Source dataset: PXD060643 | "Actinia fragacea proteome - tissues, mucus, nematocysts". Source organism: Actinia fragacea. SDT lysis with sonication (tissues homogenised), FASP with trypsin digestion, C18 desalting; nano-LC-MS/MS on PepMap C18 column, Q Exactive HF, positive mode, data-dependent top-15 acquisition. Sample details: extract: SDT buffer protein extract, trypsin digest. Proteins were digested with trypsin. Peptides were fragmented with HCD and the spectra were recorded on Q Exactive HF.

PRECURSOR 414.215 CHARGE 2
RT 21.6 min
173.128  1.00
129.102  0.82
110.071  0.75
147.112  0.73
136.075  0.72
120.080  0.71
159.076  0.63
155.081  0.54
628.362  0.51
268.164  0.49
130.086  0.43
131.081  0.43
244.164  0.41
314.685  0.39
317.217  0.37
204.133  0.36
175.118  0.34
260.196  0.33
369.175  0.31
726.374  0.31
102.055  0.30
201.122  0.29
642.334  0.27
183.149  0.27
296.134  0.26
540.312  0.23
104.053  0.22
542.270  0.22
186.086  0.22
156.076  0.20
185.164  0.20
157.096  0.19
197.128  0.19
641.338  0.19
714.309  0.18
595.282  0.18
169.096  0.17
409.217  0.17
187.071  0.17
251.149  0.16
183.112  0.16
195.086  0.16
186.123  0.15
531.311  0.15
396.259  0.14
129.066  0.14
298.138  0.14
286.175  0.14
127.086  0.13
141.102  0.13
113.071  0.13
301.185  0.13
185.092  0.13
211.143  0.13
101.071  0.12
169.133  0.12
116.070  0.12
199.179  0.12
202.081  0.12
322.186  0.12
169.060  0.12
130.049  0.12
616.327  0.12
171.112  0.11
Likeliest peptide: TGETGHLL
Conf.: 45%
Also possible: GPSGEVGPK, probability 5%
More than one sequence is compatible with the scan.
Precursor neutral mass: 826.415 Da
Peak identities for the leading candidate: 102.055 = imm E | 110.071 = imm H | 131.081 = a2 | 159.076 = b2 | 540.312 = y5 | 726.374 = y7